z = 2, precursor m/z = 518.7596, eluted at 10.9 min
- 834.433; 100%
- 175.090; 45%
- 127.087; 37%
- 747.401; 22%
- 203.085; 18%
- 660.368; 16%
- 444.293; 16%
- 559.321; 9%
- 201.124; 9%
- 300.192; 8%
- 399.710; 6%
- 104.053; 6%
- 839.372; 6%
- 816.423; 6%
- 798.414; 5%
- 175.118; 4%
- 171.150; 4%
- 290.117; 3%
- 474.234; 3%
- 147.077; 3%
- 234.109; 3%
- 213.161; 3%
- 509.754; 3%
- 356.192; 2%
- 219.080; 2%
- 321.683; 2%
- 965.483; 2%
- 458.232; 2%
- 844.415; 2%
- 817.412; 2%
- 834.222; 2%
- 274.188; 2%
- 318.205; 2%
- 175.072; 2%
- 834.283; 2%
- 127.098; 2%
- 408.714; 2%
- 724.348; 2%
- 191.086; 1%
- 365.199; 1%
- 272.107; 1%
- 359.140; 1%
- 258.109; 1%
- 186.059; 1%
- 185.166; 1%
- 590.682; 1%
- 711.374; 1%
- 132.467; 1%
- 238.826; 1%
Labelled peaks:
- y1, 175.12
- y2, 274.19
- y4, 444.29
- y5, 559.32
- y6, 660.37
- y7, 747.40
- y8, 834.43
- b2, 203.09
- b3, 290.12
- y6-H2O++, 321.68
- y7-H2O++, 365.20
- y8-H2O, 816.42
- y8-NH3, 817.41
- y8-H2O++, 408.71
- y9-H2O++, 474.23
- b3-H2O, 272.11
- b4-H2O, 359.14
- a2, 175.09
- parent-H2O++, 509.75
- internal-SS-CO, 147.08
- internal-SS, 175.07
- internal-LV-CO, 185.17
- internal-MS-CO, 191.09
- internal-LV, 213.16
- internal-MS, 219.08
- immonium M, 104.05
Assignment: AMSSTDGLVR
Confidence: very strong, 99%
Matched intensity: 73%
Cleavages seen: 7 of 9
Precursor neutral mass: 1035.505 Da
Specificity: one end was not made by the enzyme

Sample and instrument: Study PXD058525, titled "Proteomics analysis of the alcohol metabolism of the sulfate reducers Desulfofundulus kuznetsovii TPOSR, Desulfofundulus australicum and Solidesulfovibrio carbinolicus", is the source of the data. The sample: organism: Desulfofundulus kuznetsovii; strain: TPOSR; material: cells; genotype: wild type; treatment: electron donor: lactate (control); dose: 20 mM; time: mid-exponential phase; setting: 55 °C. Peptides were produced with trypsin as the protease. Spectra were recorded on Orbitrap Exploris 480 using HCD fragmentation.